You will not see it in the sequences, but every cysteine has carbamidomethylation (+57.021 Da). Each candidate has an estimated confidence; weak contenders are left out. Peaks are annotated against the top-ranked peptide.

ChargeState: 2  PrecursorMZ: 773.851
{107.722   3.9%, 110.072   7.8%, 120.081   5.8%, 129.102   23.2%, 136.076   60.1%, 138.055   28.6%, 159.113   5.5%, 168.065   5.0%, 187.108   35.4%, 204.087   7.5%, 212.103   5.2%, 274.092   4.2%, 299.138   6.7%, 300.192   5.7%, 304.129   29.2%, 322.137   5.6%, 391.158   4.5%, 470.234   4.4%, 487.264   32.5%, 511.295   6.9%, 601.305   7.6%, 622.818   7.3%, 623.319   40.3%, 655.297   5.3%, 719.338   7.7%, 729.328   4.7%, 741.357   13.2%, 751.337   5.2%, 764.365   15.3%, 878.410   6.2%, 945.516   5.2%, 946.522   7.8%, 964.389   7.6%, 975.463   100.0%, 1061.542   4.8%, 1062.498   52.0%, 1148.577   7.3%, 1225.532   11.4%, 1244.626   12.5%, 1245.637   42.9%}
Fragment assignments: 487.264 -> y4, 601.305 -> y5, 764.365 -> y6, 878.410 -> y7, 975.463 -> y8, 1062.498 -> y9, 322.137 -> b3, 470.234 -> y4-NH3, 304.129 -> b3-H2O, 212.103 -> int(PN), 136.076 -> imm(Y)
Best hit: GTYYSPNYNPQSR
ID confidence: near certain
Competing matches: none
Mods: none | Formula: C68H95N19O23 | Calculated monoisotopic mass: 1545.6848 Da | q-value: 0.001 | Measured neutral mass: 1545.687 Da | Residues whose order the peaks leave open: G1-Y3, P10-R13

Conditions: This one is from Homo sapiens. Sample details: material: depleted plasma; time: baseline; treatment: none (pre-treatment); clinical group: axial spondyloarthritis, responder. Cleavage enzyme: trypsin. The data come from Q Exactive HF.